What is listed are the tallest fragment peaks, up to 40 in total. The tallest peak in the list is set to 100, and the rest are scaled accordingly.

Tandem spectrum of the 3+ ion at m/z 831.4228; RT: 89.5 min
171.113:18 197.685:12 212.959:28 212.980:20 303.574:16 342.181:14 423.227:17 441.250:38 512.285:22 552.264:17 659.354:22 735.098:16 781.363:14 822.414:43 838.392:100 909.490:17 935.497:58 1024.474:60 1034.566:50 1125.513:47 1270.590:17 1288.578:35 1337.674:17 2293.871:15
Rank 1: VAPPFVAFYLVYTWGTQEFEK
Chance of being right: 0.90
Chemical formula: C124H170N24O31; Calculated monoisotopic mass: 2491.2464 Da; Error: +0.1 ppm; Share of listed intensity explained: 59%; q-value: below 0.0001; Residues whose order the peaks leave open: V1-A2, P3-F5, V6-V11, T16-Q17, F19-K21
Identified fragments:
171.113 18 b2+
197.685 12 none
212.959 28 none
212.980 20 none
303.574 16 none
342.181 14 internal-PPF
423.227 17 y3+
441.250 38 internal-PPFV
512.285 22 b5+
552.264 17 y4+
659.354 22 internal-PPFVAF
735.098 16 none
781.363 14 y6+
822.414 43 none
838.392 100 y7+
909.490 17 none
935.497 58 none
1024.474 60 y8+
1034.566 50 none
1125.513 47 y9+
1270.590 17 y10-H2O+
1288.578 35 y10+
1337.674 17 none
2293.871 15 none

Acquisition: Species sampled: Bos taurus. Sample details: strain: German Holstein; material: kidney cortex and medulla; medium: total mixed ration, 15% crude protein. Proteins were digested with trypsin. The measurements were made on Q Exactive HF.